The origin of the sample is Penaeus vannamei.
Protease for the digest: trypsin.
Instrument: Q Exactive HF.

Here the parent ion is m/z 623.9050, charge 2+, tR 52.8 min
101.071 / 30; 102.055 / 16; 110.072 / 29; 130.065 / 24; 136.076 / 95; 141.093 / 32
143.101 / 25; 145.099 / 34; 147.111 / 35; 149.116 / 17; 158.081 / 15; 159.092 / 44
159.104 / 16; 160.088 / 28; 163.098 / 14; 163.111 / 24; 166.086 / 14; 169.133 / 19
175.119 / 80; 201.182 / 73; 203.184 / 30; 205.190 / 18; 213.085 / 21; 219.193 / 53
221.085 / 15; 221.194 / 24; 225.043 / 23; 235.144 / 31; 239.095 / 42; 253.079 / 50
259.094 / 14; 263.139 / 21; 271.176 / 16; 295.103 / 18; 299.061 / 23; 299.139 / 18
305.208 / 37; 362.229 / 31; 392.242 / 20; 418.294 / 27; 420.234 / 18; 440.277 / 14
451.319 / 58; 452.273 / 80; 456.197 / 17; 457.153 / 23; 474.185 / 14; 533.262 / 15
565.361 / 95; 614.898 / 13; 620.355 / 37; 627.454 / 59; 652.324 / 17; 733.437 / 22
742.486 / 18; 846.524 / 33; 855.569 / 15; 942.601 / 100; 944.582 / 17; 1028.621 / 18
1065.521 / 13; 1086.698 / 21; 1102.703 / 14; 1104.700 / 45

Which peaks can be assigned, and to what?
m/z 175.119: y1
m/z 627.454: y5
m/z 742.486: y6
m/z 855.569: y7
m/z 392.242: b1
m/z 620.355: b3
m/z 733.437: b4
m/z 846.524: b5
m/z 271.176: y2-NH3
m/z 614.898: p-H2O^2+

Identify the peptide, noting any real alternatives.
{"[iTRAQ8plex]-SIDLLILR": "98%"}